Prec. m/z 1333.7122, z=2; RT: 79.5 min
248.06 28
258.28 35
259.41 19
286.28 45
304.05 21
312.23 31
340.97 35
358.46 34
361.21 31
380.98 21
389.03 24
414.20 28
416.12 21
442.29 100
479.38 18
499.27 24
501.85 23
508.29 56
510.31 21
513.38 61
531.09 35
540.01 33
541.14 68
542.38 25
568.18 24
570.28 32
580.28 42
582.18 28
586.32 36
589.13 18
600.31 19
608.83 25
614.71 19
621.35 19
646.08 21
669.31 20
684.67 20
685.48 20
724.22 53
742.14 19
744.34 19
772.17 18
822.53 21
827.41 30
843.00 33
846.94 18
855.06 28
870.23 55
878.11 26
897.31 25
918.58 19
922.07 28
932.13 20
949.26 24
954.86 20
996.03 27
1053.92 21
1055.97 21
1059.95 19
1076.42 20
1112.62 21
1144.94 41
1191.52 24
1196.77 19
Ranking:
1) VGVWVGSGIGGLETLESQFEIFLTK, 99%
Monoisotopic mass: 2665.4003 Da
Share of listed intensity explained: 31%
Backbone bonds with an ion: 10 of 24
Source protein: 3-oxoacyl-[acyl-carrier-protein] synthase 2 (fabF, O34340)
Location: 101-125
Order taken from the database: V1-W4, G6-G8, I9-G10, G11-E16, S17-Q18, F19-E20, T24-K25
Ions assigned: 442.29 is b4; 541.14 is b5; 508.29 is y4; 724.22 is b8-H2O; 580.28 is b6-H2O; 570.28 is a6; 361.21 is y3; 827.41 is a9; 414.20 is a4; 248.06 is y2; 878.11 is y15++; 897.31 is y7; 1112.62 is y9; 621.35 is y5; 742.14 is b8

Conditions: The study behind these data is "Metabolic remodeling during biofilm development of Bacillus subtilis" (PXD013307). Sampled organism(s): Bacillus subtilis subsp. subtilis NCIB 3610 = ATCC 6051 = DSM 10. Conditions of this sample: strain: NCIB 3610; material: pellicle biofilm cells; time: 28 h. The digest was prepared with trypsin. Dissociation method: HCD. Low-resolution MS/MS; allow 0.5 m/z on fragment masses.